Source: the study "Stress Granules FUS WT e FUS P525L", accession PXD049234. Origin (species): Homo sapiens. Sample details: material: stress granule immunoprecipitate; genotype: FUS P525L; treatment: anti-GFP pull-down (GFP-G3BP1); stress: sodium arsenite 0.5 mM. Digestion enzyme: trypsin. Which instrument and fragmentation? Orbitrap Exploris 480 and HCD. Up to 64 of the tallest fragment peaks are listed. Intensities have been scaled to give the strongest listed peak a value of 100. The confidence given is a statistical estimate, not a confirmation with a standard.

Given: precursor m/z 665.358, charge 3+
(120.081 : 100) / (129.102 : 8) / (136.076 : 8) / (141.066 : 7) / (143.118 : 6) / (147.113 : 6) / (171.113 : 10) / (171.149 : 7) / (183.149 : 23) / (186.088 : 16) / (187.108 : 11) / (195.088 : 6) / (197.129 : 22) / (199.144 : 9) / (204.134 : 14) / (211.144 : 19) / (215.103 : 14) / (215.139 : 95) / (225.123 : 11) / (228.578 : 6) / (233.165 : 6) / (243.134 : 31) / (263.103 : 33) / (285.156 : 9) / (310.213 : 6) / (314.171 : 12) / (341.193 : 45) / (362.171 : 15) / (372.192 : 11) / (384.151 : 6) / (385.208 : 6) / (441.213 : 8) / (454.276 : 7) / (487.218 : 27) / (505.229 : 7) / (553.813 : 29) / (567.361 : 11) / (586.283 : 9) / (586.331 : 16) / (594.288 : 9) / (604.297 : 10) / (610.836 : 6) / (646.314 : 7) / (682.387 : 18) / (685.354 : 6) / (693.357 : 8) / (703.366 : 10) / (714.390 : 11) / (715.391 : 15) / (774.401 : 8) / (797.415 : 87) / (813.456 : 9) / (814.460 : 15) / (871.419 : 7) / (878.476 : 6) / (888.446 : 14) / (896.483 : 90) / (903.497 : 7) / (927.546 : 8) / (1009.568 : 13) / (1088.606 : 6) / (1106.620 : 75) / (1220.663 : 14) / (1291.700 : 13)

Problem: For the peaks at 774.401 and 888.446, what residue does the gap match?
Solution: Gap: 114.045 | Match: asparagine (N) | Residue mass: 114.043

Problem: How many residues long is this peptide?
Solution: Length: 18 residues.

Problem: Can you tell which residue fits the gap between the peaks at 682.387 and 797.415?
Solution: Observed 115.028, residue mass 115.027, matched to asparagine (N) with deamidation.

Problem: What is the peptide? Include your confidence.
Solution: ELFDVVANPLVN[Deamidated]DLIHGK
Est. probability: 99%
Other contenders: none close

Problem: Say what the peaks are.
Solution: 120.081 is immonium F | 129.102 is y1-H2O | 143.118 is VA-CO internal | 147.113 is y1 | 171.113 is VA internal | 171.149 is VV-CO internal | 183.149 is PL-CO internal | 186.088 is AN internal | 187.108 is y2-NH3 | 195.088 is HG internal | 199.144 is VV internal | 204.134 is y2 | 211.144 is PL internal | 215.103 is DV internal | 215.139 is a2 | 225.123 is b2-H2O | 243.134 is b2 | 263.103 is FD internal | 285.156 is VAN internal | 310.213 is PLV internal | 314.171 is DVV internal | 341.193 is y3 | 362.171 is FDV internal | 372.192 is b3-H2O | 385.208 is DVVA internal | 454.276 is y4 | 487.218 is b4-H2O | 505.229 is b4 | 553.813 is y10^2 | 567.361 is y5 | 586.283 is b5-H2O | 604.297 is b5 | 610.836 is y11^2 | 682.387 is y6 | 685.354 is b6-H2O | 703.366 is b6 | 774.401 is b7 | 797.415 is y7 | 871.419 is b8-NH3 | 878.476 is y8-H2O | 888.446 is b8 | 896.483 is y8 | 1009.568 is y9 | 1088.606 is y10-H2O | 1106.620 is y10 | 1220.663 is y11 | 1291.700 is y12

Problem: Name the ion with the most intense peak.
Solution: The ion at m/z 120.081 is immonium F, corresponding to the immonium ion of phenylalanine.

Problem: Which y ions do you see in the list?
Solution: y1, y2, y3, y4, y5, y6, y7, y8, y9, y10, y11 and y12.

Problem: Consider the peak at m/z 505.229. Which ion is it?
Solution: The peak at m/z 505.229 is the ion b4, which here means the first 4 residues (ELFD), charge 1+.